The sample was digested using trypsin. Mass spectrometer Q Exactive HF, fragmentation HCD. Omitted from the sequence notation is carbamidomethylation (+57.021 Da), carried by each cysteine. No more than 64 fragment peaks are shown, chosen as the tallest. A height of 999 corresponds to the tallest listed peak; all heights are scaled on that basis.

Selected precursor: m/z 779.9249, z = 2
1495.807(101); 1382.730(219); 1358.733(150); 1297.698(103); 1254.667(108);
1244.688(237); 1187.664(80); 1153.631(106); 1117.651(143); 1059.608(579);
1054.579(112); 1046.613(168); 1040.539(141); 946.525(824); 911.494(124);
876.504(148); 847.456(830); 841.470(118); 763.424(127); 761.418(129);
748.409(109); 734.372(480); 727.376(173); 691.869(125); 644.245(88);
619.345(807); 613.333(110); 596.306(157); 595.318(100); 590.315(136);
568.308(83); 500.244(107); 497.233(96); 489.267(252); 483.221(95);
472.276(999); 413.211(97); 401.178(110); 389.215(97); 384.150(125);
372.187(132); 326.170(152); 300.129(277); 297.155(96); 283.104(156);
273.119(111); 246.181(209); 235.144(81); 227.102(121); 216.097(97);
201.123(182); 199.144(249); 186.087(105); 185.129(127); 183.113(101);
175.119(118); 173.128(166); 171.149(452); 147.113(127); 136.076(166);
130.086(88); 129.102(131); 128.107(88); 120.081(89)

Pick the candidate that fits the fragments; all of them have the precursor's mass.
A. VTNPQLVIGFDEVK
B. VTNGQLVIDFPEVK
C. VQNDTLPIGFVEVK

It is B, VTNGQLVIDFPEVK.

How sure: 99%
Fragment assignments: 472.276: y4, 847.456: y7, 946.525: y8, 619.345: y5, 1059.608: y9, 734.372: y6, 300.129: internal NGQ, 1244.688: y11, 246.181: y2, 201.123: b2, 173.128: a2, 596.306: b6-NH3, 326.170: internal PEV, 1358.733: y12, 372.187: b4, 129.102: y1-H2O, 147.113: y1, 227.102: internal PE, 273.119: internal TNG, 401.178: internal TNGQ, 613.333: b6, 500.244: b5, 186.087: internal GQ, 183.113: b2-H2O, 595.318: b6-H2O, 216.097: internal TN, 413.211: internal NGQL, 297.155: b3-H2O, 483.221: b5-NH3, 120.081: F immonium, 130.086: y1-NH3, 1187.664: y10
Likely co-fragmented peptide: VVADNEDVIGATIEAIHTPSGTK/3 at m/z 779.74, with 199.144: b2, 489.267: y5, 590.315: y6, 727.376: y7, 911.494: y9, 1040.539: y10, 1254.667: y12, 1382.730: y14, 1495.807: y15